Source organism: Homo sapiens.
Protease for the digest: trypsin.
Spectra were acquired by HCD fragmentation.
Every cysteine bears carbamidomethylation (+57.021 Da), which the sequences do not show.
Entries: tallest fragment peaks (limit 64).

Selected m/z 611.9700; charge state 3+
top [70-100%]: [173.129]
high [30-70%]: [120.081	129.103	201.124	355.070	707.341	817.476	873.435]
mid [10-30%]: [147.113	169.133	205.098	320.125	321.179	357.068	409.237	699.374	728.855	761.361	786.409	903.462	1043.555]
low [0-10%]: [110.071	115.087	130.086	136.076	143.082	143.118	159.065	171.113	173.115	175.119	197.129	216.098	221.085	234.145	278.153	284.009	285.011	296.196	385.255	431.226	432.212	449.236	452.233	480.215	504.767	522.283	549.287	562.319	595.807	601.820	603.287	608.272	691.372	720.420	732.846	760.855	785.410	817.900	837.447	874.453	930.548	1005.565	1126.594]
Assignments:
147.11	y_1 +K
234.15	y_2 +S
321.18	y_3 +S
449.24	y_4 +Q
562.32	y_5 +L
699.37	y_6 +H
786.41	y_7 +S
873.44	y_8 +S
1043.56	y_10 +GL
522.28	y_10^2
595.81	y_11^2 +M(+15.99)
760.86	y_15^2
201.12	b_2 +LS
129.10	y_1-H2O
130.09	y_1-NH3
431.23	y_4-H2O
432.21	y_4-NH3
1126.59	y_11-CH4SO
728.86	y_15-CH4SO^2
296.20	b_3-H2O
173.13	a_2
143.12	internal LG-CO
171.11	internal LG
216.10	internal QS
110.07	imm. H
Proposed sequence: LSLGGSEM(+15.99)GLSSHLQSSK
ID confidence: 0.99
Mods: oxidation on M8
Chemical formula: C75H128N22O29S
Cleavages seen: 12 of 17
Order taken from the database: L1-S2, G4-E7, G9-L10